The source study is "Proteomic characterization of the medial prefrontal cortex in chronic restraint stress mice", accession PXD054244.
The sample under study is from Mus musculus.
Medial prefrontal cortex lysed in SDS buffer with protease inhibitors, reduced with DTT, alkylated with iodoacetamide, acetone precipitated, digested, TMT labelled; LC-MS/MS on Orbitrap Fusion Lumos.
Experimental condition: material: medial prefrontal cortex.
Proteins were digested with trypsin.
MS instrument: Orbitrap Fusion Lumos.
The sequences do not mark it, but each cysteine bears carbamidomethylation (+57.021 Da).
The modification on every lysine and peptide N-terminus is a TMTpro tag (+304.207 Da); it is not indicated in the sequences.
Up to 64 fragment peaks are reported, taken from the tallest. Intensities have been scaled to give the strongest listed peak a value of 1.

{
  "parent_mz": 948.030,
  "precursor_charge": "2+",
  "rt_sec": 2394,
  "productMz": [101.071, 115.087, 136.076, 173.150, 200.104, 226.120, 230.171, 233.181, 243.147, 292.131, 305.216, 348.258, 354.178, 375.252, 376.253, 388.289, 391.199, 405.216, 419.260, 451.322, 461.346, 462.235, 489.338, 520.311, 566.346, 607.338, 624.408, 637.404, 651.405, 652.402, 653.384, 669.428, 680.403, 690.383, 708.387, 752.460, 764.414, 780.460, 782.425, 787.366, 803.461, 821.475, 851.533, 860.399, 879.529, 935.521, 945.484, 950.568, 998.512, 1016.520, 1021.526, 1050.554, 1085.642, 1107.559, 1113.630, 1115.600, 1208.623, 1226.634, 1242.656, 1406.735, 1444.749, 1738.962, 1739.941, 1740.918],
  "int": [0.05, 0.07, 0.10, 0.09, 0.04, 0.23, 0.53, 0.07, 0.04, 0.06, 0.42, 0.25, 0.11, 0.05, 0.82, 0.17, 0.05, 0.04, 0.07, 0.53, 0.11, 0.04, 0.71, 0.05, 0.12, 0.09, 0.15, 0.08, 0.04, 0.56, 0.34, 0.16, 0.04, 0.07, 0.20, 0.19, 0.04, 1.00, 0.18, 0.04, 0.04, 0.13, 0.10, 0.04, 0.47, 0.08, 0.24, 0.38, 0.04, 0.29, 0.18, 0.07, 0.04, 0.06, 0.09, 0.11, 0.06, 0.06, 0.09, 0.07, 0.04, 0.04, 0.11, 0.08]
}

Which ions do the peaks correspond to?
451.322 y1, 566.346 y2, 653.384 y3, 782.425 y4, 945.484 y5, 1016.520 y6, 1115.600 y7, 376.253 b1, 489.338 b2, 652.402 b3, 780.460 b4, 879.529 b5, 950.568 b6, 1113.630 b7, 764.414 y4-H2O, 998.512 y6-H2O, 1226.634 y8-NH3, 348.258 a1, 461.346 a2, 624.408 a3, 851.533 a5, 1085.642 a7, 292.131 internal YQ, 391.199 internal YQV, 405.216 internal LYQ, 462.235 internal YQVA, 101.071 immonium Q, 136.076 immonium Y, 305.216 tag ion

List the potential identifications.
1. ALYQVAYESDK, very strong, 99%

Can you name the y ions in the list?
y1, y2, y3, y4, y5, y6 and y7.

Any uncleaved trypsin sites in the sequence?
Missed cleavages: none.

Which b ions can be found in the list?
b1, b2, b3, b4, b5, b6 and b7.

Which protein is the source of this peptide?
Prenylcysteine oxidase 1-like (Pcyox1l, Q8C7K6), residues 278 to 288.